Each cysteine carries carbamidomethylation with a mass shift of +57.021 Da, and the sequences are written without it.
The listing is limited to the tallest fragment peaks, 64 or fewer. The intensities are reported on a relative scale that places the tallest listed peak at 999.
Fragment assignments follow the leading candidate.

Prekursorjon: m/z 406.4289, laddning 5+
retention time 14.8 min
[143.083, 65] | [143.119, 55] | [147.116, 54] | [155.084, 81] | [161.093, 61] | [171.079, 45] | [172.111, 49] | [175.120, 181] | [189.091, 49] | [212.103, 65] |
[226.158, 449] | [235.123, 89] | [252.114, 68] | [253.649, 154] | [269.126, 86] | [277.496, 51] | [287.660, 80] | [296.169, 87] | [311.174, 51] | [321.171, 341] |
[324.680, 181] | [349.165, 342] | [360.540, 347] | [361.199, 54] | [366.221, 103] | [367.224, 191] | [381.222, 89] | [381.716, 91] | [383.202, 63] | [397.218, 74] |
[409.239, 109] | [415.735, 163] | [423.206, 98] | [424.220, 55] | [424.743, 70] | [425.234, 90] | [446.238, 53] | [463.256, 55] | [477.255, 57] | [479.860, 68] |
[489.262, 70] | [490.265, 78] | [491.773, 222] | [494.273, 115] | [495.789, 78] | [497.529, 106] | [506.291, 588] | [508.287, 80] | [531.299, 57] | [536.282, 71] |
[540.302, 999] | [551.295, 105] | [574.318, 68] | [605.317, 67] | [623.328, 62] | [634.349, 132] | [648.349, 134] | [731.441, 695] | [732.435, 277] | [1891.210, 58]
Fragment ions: 175.120: y1 +R, 409.239: y3 +PH, 506.291: y4 +P, 253.649: y4++, 731.441: y6 +PK, 366.221: y6++, 463.256: y8++ +GH, 491.773: y9++ +G, 540.302: y10++ +P, 360.540: y10+++, 634.349: y12++ +ST, 531.299: y16+++, 226.158: b2 +PK, 494.273: b6, 296.169: b7++ +P, 648.349: b8 +G, 324.680: b8++, 381.222: b9++ +L, 424.743: b10++ +S, 508.287: b17+++, 489.262: y4-NH3, 477.255: b6-NH3, 287.660: b7-NH3++, 415.735: b10-H2O++, 155.084: internal PG, 212.103: internal PGG, 235.123: internal HP, 252.114: internal GGH, 269.126: internal PGGG, 349.165: internal PGGH, 423.206: internal PGGGPG, 574.318: internal PGGHPK
Peptide: PKPGGGPGLSTPGGHPKPPHR
Match probability: 0.99
Molecular formula: C90H142N30O24 | Explained intensity: 71% | Bond coverage: 14 of 20 | Protein match: Splicing factor, proline- and glutamine-rich (SFPQ, P23246) | Position in protein: 216-236 | Protein's organism: Homo sapiens | Precursor neutral mass: 2027.108 Da | Peptide ends: one end was not made by the enzyme

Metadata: The sample was obtained from Homo sapiens. Experimental condition: strain: HK-2; material: cells. Cleaved with trypsin. Acquisition details: instrument Q Exactive, fragmentation HCD.